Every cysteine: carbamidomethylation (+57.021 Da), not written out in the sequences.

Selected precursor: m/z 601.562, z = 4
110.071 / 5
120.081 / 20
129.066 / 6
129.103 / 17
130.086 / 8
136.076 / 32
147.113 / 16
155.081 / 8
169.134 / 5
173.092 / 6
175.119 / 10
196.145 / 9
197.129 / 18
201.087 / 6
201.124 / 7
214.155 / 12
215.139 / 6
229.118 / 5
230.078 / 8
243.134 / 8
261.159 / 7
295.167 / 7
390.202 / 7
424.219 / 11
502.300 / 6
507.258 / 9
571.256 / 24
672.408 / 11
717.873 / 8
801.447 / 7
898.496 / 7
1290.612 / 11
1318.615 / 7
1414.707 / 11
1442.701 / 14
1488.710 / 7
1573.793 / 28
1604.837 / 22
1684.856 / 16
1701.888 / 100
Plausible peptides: no peptide assigned

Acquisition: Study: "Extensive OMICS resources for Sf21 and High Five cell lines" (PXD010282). The study covers Spodoptera frugiperda and Trichoplusia ni. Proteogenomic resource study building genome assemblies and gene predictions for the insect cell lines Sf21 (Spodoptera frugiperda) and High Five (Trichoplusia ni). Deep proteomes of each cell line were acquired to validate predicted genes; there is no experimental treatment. Digested with trypsin. Processing: isotope clusters collapsed and converted to charge 1; other peaks left as measured.